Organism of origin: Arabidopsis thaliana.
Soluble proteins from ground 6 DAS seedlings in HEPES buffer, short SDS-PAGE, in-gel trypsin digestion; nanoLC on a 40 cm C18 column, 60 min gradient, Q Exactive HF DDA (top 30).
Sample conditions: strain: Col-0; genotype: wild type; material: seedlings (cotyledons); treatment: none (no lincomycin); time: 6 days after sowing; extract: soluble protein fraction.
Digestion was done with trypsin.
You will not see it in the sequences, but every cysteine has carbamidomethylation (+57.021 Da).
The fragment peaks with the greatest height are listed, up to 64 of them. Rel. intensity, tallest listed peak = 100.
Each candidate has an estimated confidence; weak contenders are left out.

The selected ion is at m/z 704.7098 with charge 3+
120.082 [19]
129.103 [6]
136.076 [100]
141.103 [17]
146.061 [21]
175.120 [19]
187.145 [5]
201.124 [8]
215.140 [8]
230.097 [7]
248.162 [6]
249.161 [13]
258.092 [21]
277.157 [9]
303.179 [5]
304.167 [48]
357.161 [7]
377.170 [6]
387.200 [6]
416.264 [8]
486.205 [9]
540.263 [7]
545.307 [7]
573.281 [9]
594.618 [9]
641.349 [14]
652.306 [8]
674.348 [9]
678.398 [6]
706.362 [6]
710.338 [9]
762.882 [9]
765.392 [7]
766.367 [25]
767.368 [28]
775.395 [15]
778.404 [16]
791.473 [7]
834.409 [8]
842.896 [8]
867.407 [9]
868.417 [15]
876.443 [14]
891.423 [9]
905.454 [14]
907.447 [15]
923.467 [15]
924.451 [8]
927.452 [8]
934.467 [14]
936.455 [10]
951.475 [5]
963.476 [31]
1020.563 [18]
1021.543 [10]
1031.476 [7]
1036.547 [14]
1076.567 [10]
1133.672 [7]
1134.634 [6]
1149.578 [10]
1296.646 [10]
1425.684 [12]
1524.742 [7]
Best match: SQHALDISALLSTTEELQR
Chance of being right: 90%
Alternatives: none close
PTMs: none | Mass error: +10.3 ppm | Bond coverage: 12 of 18 | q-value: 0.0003
What each peak is: 963.476: y8+ | 175.120: y1+ | 923.467: b9+ | 775.395: y6+ | 876.443: y7+ | 1036.547: b10+ | 1076.567: y9+ | 674.348: y5+ | 652.306: b6+ | 416.264: y3+ | 834.409: b8-H2O+ | 545.307: y4+ | 765.392: b7+ | 303.179: y2+